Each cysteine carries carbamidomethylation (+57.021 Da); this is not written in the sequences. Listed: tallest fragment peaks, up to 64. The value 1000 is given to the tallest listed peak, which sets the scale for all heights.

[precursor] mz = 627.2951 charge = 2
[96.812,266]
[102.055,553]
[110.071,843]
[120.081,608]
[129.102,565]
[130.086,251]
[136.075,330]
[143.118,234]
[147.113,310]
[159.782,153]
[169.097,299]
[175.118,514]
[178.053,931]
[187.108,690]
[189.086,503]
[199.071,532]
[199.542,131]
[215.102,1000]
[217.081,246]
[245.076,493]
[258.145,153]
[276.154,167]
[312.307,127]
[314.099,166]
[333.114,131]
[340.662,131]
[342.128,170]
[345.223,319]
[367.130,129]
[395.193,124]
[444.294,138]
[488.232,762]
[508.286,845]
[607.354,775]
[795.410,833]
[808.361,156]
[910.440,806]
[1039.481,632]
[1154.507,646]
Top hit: VDEDGMVYAVR
Chance of being right: 0.99
Modifications: none; Theoretical neutral mass: 1252.5758 Da; Observed mass: 1252.576 Da; Stretches of unproven order: G5-M6, A9-V10
Peaks accounted for: immonium E at 102.055, immonium Y at 136.075, y1 at 175.118, a2 at 187.108, b2 at 215.102, int(DE-28) at 217.081, int(DE) at 245.076, y3 at 345.223, y4 at 508.286, y5 at 607.354, y7 at 795.410, y8 at 910.440, y9 at 1039.481, y10 at 1154.507

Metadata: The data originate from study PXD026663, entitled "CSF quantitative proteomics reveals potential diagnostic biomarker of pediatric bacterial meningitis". The material is from Homo sapiens. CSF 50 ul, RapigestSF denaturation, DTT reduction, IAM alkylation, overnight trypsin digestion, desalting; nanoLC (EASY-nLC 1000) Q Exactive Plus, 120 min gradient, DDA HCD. Sample conditions: material: cerebrospinal fluid. Cleaved with trypsin. The software merged each recognised isotope cluster into one peak at charge 1.